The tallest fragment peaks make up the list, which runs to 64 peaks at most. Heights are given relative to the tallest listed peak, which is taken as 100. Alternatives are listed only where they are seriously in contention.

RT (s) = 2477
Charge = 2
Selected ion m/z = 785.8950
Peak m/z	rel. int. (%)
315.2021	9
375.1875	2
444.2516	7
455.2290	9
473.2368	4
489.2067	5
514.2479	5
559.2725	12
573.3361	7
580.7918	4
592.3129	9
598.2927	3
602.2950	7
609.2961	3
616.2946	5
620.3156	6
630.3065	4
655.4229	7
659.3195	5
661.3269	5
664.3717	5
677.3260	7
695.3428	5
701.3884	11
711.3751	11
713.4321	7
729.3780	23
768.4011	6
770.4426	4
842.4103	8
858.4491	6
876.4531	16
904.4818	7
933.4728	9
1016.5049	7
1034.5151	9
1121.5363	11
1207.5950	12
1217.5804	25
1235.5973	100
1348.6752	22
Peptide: SKVEDGIFGTSGGIGF
Confidence in the match: 99%
Other possibilities: -
Calculated monoisotopic mass: 1569.7675 Da
Backbone bonds with an ion: 11 of 15
Order not shown by the fragments: S1-V3, G15-F16
Peak identities: y(8) (695.34), y(9) (842.41), b(3) (315.20), b(4) (444.25), b(5) (559.27), b(6) (616.29), b(7) (729.38), b(8) (876.45), b(9) (933.47), b(10) (1034.52), b(11) (1121.54), b(13) (1235.60), b(14) (1348.68), y(7)-H2O (620.32), y(8)-H2O (677.33), b(6)-H2O (598.29), b(7)-H2O (711.38), b(8)-H2O (858.45), b(10)-H2O (1016.50), b(12)-H2O^2 (580.79), b(13)-H2O (1217.58), b(13)-H2O^2 (609.30), a(7) (701.39), a(13) (1207.60)

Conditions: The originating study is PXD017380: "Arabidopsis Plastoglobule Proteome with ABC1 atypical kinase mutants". Species: Arabidopsis thaliana. Sample details: strain: Col-0; time: 2.5 weeks growth; medium: soil, 16 hour photoperiod. Protease used: trypsin. Instrument = Q Exactive.